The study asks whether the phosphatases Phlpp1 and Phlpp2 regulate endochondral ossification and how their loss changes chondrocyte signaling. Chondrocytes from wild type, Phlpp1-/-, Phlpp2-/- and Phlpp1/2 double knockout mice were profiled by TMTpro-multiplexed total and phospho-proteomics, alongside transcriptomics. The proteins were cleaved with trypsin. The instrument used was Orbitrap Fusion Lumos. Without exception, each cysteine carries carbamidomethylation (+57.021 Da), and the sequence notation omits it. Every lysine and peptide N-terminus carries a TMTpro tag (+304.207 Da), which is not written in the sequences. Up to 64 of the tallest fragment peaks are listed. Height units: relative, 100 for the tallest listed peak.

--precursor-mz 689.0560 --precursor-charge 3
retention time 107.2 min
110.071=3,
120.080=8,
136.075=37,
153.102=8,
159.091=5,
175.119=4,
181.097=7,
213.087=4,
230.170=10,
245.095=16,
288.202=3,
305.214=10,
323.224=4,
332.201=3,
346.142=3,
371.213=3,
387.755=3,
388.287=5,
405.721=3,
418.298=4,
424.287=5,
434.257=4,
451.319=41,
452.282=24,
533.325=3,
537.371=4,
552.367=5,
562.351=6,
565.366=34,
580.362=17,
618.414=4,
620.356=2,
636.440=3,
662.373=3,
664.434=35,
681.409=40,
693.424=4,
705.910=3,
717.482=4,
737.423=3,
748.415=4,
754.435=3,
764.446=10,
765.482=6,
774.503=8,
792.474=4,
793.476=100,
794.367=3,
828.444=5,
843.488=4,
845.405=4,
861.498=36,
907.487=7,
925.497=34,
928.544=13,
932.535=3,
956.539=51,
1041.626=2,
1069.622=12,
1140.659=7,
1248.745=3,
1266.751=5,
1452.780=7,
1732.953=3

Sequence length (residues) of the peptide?
The peptide has 12 residues.

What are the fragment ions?
451.319 (y1 +K); 580.362 (y2 +E); 681.409 (y3 +T); 828.444 (y4 +M(+15.99)); 925.497 (y5 +P); 452.282 (b1 +F); 565.366 (b2 +L); 664.434 (b3 +V); 793.476 (b4 +E); 956.539 (b5 +Y); 1069.622 (b6 +I); 1140.659 (b7 +A); 562.351 (y2-H2O); 332.201 (y3-H2O^2); 764.446 (y4-CH4SO); 405.721 (y4-H2O^2); 861.498 (y5-CH4SO); 907.487 (y5-H2O); 932.535 (y6-CH4SO); 424.287 (a1); 537.371 (a2); 636.440 (a3); 765.482 (a4); 928.544 (a5); 1041.626 (a6); 245.095 (PM(+15.99) internal); 346.142 (PM(+15.99)T internal); 120.080 (imm F); 136.075 (imm Y); 305.214 (tag ion)

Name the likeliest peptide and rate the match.
FLVEYIAPM(+15.99)TEK
P(correct): 99%

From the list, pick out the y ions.
y1, y2, y3, y4 and y5.

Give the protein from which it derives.
Procollagen-lysine,2-oxoglutarate 5-dioxygenase 1 (Plod1, Q9R0E2), residues 616 to 627; it is shared, with other genes numbering 1.

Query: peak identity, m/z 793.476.
That's b4 at m/z 793.476, in other words the first 4 residues (FLVE), charge 1+.